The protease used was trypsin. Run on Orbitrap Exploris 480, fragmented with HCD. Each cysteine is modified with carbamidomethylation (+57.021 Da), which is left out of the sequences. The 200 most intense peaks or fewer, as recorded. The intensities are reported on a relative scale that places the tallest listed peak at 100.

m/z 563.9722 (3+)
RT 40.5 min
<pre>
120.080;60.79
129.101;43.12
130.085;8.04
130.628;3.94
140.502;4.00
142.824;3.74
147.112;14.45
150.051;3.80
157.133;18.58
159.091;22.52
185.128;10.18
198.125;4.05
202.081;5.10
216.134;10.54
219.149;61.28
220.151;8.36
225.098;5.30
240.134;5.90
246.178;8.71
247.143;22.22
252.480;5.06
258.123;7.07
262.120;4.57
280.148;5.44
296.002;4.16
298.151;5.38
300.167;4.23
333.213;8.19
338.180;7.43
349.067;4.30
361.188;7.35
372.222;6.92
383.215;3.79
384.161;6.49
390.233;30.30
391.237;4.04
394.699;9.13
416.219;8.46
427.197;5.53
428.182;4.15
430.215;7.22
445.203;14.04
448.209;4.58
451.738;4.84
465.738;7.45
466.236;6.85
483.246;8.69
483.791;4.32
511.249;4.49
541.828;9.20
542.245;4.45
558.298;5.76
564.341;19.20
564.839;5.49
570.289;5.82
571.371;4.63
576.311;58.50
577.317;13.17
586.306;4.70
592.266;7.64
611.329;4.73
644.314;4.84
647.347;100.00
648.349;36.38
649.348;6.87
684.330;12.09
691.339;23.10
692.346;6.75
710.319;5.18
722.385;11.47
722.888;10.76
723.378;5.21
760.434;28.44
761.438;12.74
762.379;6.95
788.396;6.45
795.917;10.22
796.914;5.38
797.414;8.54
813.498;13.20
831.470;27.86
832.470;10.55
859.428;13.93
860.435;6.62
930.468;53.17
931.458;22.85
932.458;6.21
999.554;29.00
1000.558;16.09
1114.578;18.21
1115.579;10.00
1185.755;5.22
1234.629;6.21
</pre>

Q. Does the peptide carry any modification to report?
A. No.

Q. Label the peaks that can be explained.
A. y1 = 147.112 | y2 = 246.178 | y3 = 333.213 | y4 = 390.233 | y6 = 647.347 | y7 = 760.434 | y8 = 831.470 | y10 = 999.554 | y14++ = 722.385 | y15++ = 795.917 | b2 = 247.143 | b3 = 361.188 | b5 = 576.311 | b6 = 691.339 | b7 = 788.396 | b7++ = 394.699 | b8 = 859.428 | b8++ = 430.215 | b9 = 930.468 | b9++ = 465.738 | b11 = 1114.578 | y1-H2O = 129.101 | y1-NH3 = 130.085 | y4-H2O = 372.222 | b5-NH3++ = 280.148 | a2 = 219.149 | p-NH3+++ = 558.298 | int. AI-CO = 157.133 | int. AI = 185.128 | int. SK-H2O = 198.125 | int. NS = 202.081 | int. SK = 216.134 | int. PAA = 240.134 | int. AW = 258.123 | int. NSKD = 445.203 | immonium F = 120.080 | immonium W = 159.091 | a2 M+1 = 220.151 | y4 M+1 = 391.237 | b9++ M+1 = 466.236 | b5 M+1 = 577.317 | y6 M+1 = 648.349 | y6 M+2 = 649.348 | b6 M+1 = 692.346 | y14++ M+1 = 722.888 | y7 M+1 = 761.438 | y8 M+1 = 832.470 | b8 M+1 = 860.435 | y10 M+1 = 1000.558 | b11 M+1 = 1115.579

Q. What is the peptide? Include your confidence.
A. VFNSKDPAAIAWGSVK [0.99]

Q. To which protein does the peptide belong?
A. Glyceraldehyde-3-phosphate dehydrogenase 4 (gpd-4, P17331), residues 81 to 96 (not unique: other genes encoding it, 1).

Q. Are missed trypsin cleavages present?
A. Yes, 1: after K5.